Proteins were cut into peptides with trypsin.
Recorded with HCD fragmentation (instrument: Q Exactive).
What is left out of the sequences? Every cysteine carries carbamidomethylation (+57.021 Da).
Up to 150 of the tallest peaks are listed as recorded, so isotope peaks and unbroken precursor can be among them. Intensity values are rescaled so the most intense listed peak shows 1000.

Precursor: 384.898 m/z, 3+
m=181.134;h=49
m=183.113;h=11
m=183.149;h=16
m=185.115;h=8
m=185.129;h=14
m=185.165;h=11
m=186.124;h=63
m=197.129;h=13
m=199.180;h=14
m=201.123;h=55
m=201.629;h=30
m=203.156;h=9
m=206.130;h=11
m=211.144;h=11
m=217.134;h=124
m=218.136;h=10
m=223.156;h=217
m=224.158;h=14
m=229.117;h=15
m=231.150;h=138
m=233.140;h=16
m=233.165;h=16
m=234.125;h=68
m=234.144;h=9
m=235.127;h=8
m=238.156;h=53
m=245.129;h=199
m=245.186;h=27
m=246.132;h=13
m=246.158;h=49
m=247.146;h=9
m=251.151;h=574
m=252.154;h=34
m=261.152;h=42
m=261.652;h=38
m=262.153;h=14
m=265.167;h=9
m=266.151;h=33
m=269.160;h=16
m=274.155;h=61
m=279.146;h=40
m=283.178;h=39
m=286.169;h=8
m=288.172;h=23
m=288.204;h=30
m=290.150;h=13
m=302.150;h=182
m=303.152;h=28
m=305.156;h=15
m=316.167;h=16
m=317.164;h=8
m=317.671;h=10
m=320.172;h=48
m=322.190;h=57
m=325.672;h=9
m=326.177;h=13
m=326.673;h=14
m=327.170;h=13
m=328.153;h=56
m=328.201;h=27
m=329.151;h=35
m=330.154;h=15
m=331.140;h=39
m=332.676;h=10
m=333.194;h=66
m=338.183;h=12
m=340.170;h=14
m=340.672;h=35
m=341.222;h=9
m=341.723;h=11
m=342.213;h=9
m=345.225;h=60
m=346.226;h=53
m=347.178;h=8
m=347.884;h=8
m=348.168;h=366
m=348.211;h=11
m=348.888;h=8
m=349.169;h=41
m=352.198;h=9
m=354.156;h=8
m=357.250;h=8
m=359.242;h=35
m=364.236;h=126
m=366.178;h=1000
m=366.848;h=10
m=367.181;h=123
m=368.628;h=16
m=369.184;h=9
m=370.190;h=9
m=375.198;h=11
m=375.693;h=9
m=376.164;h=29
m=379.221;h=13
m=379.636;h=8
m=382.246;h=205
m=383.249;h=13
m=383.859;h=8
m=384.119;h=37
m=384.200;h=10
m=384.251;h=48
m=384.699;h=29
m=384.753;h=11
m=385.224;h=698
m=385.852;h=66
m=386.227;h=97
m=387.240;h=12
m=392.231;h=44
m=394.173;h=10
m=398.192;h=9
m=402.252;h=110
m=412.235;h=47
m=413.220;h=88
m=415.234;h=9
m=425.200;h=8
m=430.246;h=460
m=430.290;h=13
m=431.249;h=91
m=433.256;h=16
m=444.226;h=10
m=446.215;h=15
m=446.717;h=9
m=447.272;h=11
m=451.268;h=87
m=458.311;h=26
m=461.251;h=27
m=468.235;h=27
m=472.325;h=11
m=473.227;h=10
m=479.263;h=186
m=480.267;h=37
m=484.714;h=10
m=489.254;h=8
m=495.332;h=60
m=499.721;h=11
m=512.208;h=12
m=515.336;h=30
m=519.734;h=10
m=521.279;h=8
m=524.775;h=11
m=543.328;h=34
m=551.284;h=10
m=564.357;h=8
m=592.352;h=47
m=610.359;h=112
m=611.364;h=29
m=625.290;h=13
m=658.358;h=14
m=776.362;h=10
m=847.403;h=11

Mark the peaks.
245.186 y2 +LL
382.246 y3 +H
495.332 y4 +L
610.359 y5 +D
186.124 b2 +KG
283.178 b3 +P
430.246 b4 +F
543.328 b5 +I
658.358 b6 +D
364.236 y3-18
592.352 y5-18
265.167 b3-18
266.151 b3-17
412.235 b4-18
413.220 b4-17
402.252 a4
515.336 a5
379.221 prec-17^3
383.249 y3 isotope
431.249 b4 isotope
611.364 y5 isotope

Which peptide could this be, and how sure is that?
KGPFIDLHLL
Conf.: 99%

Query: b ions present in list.
b2, b3, b4, b5 and b6.

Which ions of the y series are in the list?
y2, y3, y4 and y5.

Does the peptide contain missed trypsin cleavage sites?
Cleavage was missed after K1, for a total of 1.